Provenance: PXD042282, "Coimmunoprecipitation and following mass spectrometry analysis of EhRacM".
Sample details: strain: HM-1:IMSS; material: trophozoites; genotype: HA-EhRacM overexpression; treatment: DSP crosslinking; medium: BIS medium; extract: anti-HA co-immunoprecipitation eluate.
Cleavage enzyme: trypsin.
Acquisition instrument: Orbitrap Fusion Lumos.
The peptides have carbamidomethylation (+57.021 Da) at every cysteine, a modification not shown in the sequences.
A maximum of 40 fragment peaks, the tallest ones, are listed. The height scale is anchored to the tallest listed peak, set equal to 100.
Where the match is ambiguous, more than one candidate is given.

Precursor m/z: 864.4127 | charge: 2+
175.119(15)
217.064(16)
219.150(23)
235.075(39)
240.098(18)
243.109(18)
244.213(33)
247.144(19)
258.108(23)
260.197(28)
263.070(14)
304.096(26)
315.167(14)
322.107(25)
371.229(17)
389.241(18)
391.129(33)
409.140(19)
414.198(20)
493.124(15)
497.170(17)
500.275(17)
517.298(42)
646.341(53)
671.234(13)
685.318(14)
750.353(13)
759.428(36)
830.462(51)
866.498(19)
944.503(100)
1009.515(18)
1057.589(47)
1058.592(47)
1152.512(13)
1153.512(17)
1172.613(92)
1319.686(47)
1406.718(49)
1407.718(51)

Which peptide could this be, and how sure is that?
SSM(+15.99)SFDINALEQEIK - 99%

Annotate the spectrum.
217.064 is internal SM(+15.99)-H2O, 235.075 is internal SM(+15.99), 258.108 is b3-CH4SO, 260.197 is y2, 304.096 is b3-H2O, 322.107 is b3, 371.229 is y3-H2O, 389.241 is y3, 391.129 is b4-H2O, 409.140 is b4, 414.198 is internal DINA, 497.170 is internal M(+15.99)SFD, 500.275 is y4-NH3, 517.298 is y4, 646.341 is y5, 671.234 is b6, 759.428 is y6, 830.462 is y7, 944.503 is y8, 1057.589 is y9, 1058.592 is y9 isotope, 1172.613 is y10, 1319.686 is y11, 1406.718 is y12, 1407.718 is y12 isotope

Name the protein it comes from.
Ubiquitin carboxyl-terminal hydrolase, putative (EHI_200820, C4M3Y7), residues 2122 to 2136.

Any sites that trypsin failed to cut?
No missed sites.

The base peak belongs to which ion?
It is y8 at m/z 944.503: the last 8 residues (NALEQEIK), charge 1+.

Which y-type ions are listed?
y2, y3, y4, y5, y6, y7, y8, y9, y10, y11 and y12.